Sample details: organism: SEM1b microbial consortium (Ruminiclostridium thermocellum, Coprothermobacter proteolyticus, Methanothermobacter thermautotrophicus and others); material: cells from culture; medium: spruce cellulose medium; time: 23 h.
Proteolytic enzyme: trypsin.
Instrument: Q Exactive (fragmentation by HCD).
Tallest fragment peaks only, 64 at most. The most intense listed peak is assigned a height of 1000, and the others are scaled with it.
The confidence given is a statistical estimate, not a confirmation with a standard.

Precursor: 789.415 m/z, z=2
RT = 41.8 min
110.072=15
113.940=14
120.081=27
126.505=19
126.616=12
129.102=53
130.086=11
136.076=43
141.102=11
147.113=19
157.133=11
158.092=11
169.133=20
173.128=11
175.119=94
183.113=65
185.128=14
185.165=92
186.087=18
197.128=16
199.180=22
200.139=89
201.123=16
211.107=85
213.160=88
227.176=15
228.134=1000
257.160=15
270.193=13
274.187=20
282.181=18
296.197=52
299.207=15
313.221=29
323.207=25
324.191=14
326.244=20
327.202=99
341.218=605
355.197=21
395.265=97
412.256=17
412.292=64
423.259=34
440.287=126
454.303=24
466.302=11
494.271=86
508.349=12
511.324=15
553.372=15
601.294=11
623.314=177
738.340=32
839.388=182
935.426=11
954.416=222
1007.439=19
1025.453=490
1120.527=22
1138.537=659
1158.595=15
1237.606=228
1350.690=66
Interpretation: LNLVIADTDEGYVR
Confidence: 99%
Chemical formula: C69H112N18O24
Calculated mass: 1576.8097 Da
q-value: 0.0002
From protein: AAA domain-containing protein (Cthe_3191, A3DKA7)
Protein positions: 4-17
Measured neutral mass: 1576.815 Da
Assigned peaks:
110.072=15 <?>
113.940=14 <?>
120.081=27 <?>
126.505=19 <?>
126.616=12 <?>
129.102=53 <?>
130.086=11 <?>
136.076=43 <Imm-Y>
141.102=11 <?>
147.113=19 <?>
157.133=11 <internal IA-CO>
158.092=11 <y1-NH3>
169.133=20 <?>
173.128=11 <?>
175.119=94 <y1>
183.113=65 <?>
185.128=14 <internal IA>
185.165=92 <internal LV-CO>
186.087=18 <?>
197.128=16 <?>
199.180=22 <?>
200.139=89 <a2>
201.123=16 <?>
211.107=85 <b2-NH3>
213.160=88 <internal LV>
227.176=15 <?>
228.134=1000 <b2>
257.160=15 <y2-NH3>
270.193=13 <?>
274.187=20 <y2>
282.181=18 <?>
296.197=52 <?>
299.207=15 <?>
313.221=29 <a3>
323.207=25 <b3-H2O>
324.191=14 <b3-NH3>
326.244=20 <internal LVI>
327.202=99 <internal NLV>
341.218=605 <b3>
355.197=21 <?>
395.265=97 <?>
412.256=17 <?>
412.292=64 <a4>
423.259=34 <b4-NH3>
440.287=126 <b4>
454.303=24 <?>
466.302=11 <?>
494.271=86 <y4>
508.349=12 <?>
511.324=15 <?>
553.372=15 <b5>
601.294=11 <?>
623.314=177 <y5>
738.340=32 <y6>
839.388=182 <y7>
935.426=11 <?>
954.416=222 <y8>
1007.439=19 <y9-H2O>
1025.453=490 <y9>
1120.527=22 <y10-H2O>
1138.537=659 <y10>
1158.595=15 <?>
1237.606=228 <y11>
1350.690=66 <y12>